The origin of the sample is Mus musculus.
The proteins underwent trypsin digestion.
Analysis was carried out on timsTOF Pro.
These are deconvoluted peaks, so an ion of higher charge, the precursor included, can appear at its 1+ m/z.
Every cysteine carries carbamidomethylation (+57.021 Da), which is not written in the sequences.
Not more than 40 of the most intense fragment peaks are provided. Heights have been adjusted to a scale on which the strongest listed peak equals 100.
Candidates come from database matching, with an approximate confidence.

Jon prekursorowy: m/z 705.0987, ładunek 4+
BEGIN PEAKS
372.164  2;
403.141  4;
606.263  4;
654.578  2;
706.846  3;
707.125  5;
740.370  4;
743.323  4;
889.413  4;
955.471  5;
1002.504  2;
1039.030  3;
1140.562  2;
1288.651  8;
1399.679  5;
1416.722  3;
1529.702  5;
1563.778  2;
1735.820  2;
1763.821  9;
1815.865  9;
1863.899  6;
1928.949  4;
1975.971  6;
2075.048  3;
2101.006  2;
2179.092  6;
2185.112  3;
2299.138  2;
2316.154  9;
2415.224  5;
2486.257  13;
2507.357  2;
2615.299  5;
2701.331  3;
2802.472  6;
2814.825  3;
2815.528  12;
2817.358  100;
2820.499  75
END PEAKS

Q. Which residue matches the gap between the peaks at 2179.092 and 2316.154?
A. The residue mass of histidine (H) is 137.059, which matches the gap of 137.062.

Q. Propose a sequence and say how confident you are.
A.
- DSEAVHHLIHDFQPHVIVHCAAER (high)

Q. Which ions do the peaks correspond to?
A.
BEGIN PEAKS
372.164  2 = y6 2+;
403.141  4 = b4;
606.263  4 = y5;
654.578  2 = y22 4+;
706.846  3 = ?;
707.125  5 = ?;
740.370  4 = ?;
743.323  4 = y6;
889.413  4 = b8;
955.471  5 = y8;
1002.504  2 = b9;
1039.030  3 = ?;
1140.562  2 = ?;
1288.651  8 = y11;
1399.679  5 = y12-NH3;
1416.722  3 = y12;
1529.702  5 = b13;
1563.778  2 = y13;
1735.820  2 = a15;
1763.821  9 = b15;
1815.865  9 = y15;
1863.899  6 = ?;
1928.949  4 = y16;
1975.971  6 = b17;
2075.048  3 = b18;
2101.006  2 = ?;
2179.092  6 = y18;
2185.112  3 = ?;
2299.138  2 = y19-NH3;
2316.154  9 = y19;
2415.224  5 = y20;
2486.257  13 = y21;
2507.357  2 = ?;
2615.299  5 = y22;
2701.331  3 = ?;
2802.472  6 = ?;
2814.825  3 = ?;
2815.528  12 = ?;
2817.358  100 = p;
2820.499  75 = ?
END PEAKS